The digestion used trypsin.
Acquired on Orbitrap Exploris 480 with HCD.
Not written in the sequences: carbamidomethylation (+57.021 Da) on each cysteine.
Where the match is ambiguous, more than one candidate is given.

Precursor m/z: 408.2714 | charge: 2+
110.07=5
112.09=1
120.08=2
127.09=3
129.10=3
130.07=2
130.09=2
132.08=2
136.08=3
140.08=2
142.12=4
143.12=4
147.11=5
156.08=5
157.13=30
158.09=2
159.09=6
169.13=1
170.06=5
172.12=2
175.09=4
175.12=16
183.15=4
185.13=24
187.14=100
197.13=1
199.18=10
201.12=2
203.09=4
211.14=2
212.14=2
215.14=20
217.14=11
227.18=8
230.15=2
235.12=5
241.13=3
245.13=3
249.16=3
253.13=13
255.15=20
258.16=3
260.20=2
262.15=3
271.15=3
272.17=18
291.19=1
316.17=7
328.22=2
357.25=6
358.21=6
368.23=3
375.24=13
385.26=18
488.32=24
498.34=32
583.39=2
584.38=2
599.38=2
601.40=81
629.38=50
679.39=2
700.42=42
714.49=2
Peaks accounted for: 112.09 (imm R-17) | 158.09 (y1-17) | 175.12 (y1) | 187.14 (a2) | 197.13 (b2-18) | 199.18 (internal-IL-28) | 201.12 (internal-LS) | 215.14 (b2) | 227.18 (internal-IL) | 262.15 (y2) | 328.22 (b3) | 358.21 (y3-17) | 375.24 (y3) | 488.32 (y4) | 583.39 (y5-18) | 584.38 (y5-17) | 601.40 (y5) | 714.49 (y6)
Suggested sequence: TILILSR
Conf.: near certain, 98%
Mods: none; Calculated monoisotopic mass: 814.5276 Da; Explained intensity: 44%; Cleavages seen: 6 of 6; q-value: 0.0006; Observed mass: 814.528 Da
Likely co-fragmented peptide: IAMIIPR [z=2] - 185.13 (b2) | 272.17 (y2) | 316.17 (b3) | 385.26 (y3) | 498.34 (y4) | 629.38 (y5) | 700.42 (y6)